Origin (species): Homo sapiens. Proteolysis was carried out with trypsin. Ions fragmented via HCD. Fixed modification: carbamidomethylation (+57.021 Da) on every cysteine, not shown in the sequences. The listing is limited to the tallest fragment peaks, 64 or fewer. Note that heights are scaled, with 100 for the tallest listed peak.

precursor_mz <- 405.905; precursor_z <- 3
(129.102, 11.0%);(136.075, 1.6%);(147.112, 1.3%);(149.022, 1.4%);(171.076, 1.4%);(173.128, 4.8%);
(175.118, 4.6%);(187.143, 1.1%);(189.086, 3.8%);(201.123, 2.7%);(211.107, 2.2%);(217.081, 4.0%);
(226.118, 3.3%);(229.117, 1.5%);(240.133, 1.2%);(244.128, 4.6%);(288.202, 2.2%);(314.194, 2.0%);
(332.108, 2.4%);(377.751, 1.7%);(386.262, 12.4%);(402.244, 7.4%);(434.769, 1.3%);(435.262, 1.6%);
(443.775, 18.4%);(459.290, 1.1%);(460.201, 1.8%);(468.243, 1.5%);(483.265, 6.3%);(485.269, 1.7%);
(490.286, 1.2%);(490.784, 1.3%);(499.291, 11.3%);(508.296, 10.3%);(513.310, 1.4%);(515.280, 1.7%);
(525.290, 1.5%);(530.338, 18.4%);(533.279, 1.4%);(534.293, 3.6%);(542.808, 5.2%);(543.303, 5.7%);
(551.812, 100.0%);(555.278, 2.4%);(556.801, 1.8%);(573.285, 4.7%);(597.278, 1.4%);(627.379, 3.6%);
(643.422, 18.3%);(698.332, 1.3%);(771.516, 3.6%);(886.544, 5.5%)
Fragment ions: y1 (175.118), y2 (288.202), y3 (402.244), y4 (530.338), y5 (643.422), y6 (771.516), y6++ (386.262), y7 (886.544), y7++ (443.775), y8++ (508.296), y9++ (551.812), b2 (201.123), b5 (573.285), y4-NH3 (513.310), y6-NH3++ (377.751), y7-H2O++ (434.769), y7-NH3++ (435.262), y8-H2O++ (499.291), y9-H2O++ (542.808), y9-NH3++ (543.303), b5-H2O (555.278), a2 (173.128), SE-CO internal (189.086), SE internal (217.081), DK internal (244.128), SED internal (332.108), SEDK internal (460.201)
Putative peptide: ISEDKLKNLR
Reliability: 0.99
Modifications: none | Formula: C52H94N16O17 | Theoretical neutral mass: 1214.6983 Da | Intensity explained: 82% | Protein match: MORC family CW-type zinc finger protein 1 (MORC1, Q86VD1) | Protein's organism: Homo sapiens | Observed mass: 1214.693 Da | Order taken from the database: none